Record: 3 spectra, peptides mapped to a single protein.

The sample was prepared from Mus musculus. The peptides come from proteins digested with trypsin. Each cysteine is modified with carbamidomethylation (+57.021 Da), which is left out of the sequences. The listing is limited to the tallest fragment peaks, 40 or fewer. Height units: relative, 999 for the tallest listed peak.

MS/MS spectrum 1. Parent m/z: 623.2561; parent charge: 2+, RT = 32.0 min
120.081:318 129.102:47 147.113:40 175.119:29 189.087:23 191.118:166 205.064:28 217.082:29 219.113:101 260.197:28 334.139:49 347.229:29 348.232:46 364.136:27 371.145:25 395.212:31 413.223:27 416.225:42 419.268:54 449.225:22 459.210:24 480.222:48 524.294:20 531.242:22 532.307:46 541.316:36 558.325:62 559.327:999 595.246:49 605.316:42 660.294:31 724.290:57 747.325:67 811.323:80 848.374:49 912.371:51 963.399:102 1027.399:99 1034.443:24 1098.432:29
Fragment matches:
mz,ion
120.081,imm F
175.119,y1
191.118,a2
219.113,b2
334.139,b3
416.225,y4-CH4SO
480.222,y4
595.246,y5
660.294,y6-CH4SO
724.290,y6
747.325,y7-CH4SO
811.323,y7
848.374,y8-CH4SO
912.371,y8
963.399,y9-CH4SO
1027.399,y9
1034.443,y10-CH4SO
1098.432,y10
Candidate: FADTSEDGM[+15.9949]TR (prob. 0.99)

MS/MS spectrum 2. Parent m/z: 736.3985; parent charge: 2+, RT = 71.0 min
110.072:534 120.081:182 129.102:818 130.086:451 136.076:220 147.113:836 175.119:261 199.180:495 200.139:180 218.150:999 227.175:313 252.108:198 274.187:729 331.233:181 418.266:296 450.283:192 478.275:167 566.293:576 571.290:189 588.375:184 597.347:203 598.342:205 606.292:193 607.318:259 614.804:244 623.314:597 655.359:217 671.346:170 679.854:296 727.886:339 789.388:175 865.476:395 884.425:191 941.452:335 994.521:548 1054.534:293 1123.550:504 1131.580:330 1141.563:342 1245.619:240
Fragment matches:
mz,ion
110.072,imm H
129.102,y1-H2O
130.086,y1-NH3
136.076,imm Y
147.113,y1
199.180,a2
200.139,y2-H2O
218.150,y2
227.175,b2
252.108,internal NH
331.233,y3
418.266,y4
450.283,a4
478.275,b4
566.293,y10(2+)
571.290,b10(2+)
588.375,y6
607.318,b5
614.804,y11-NH3(2+)
623.314,y11(2+)
671.346,y12-NH3(2+)
679.854,y12(2+)
727.886,precursor-NH3(2+)
865.476,y8
884.425,b7
941.452,b8
994.521,y9
1054.534,b9
1123.550,b10-H2O
1131.580,y10
1141.563,b10
1245.619,y11
Candidate: ILNHENYGLSIAK (prob. 0.99)

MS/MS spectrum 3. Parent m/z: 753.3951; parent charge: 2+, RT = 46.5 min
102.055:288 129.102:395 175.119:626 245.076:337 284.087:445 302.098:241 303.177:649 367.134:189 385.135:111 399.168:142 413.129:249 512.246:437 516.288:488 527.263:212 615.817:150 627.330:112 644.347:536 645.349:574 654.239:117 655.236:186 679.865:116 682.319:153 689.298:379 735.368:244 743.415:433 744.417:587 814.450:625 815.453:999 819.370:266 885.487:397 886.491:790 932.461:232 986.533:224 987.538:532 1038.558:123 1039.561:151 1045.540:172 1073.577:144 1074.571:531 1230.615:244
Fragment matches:
mz,ion
102.055,imm E
175.119,y1
615.817,y10(2+)
679.865,y11(2+)
682.319,y5
819.370,y6
932.461,y7
1039.561,b9
1045.540,y8
1230.615,y10
Candidate: FKGQILHSQEYR (prob. 0.99)
Further peaks fit a co-eluting peptide: EGDESTAAVQGNGLR/2 at m/z 752.36, with b3 302.098, y5 516.288, y6 644.347, y7 743.415, y8 814.450, y9 885.487, y10 986.533, y11 1073.577

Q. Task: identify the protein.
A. Dimethylaniline monooxygenase [N-oxide-forming] 4 (Fmo4, Q8VHG0).

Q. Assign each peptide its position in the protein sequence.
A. FADTSEDGMTR (43-53), FKGQILHSQEYR (166-177), ILNHENYGLSIAK (262-274).

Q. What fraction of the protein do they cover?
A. The covered part amounts to 36 of 560 residues (6%).